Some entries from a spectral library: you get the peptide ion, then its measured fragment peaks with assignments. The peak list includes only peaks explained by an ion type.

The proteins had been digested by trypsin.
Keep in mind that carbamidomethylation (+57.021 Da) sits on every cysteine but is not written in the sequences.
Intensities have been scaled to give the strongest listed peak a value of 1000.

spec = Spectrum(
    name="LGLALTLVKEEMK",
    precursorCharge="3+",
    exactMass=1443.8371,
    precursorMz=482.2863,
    peaks={
    102.055: (202, "E immonium"),
    104.053: (227, "M immonium"),
    129.102: (999, "y1-H2O"),
    130.086: (375, "y1-NH3"),
    143.118: (780, "a2"),
    147.113: (731, "y1"),
    157.134: (464, "int. LA-CO"),
    171.113: (1000, "b2"),
    185.128: (400, "int. LA"),
    187.145: (239, "int. LT-CO"),
    197.129: (264, "int. LT-H2O"),
    215.139: (306, "int. LT"),
    242.150: (900, "int. GLA"),
    278.153: (417, "y2"),
    489.269: (327, "y8++"),
    545.814: (391, "y9++"),
    581.332: (508, "y10++"),
    664.334: (343, "y5"),
    666.386: (655, "y12++"),
    763.401: (442, "y6"),
    876.486: (391, "y7"),
    977.534: (750, "y8")
}
)
Probability: 99%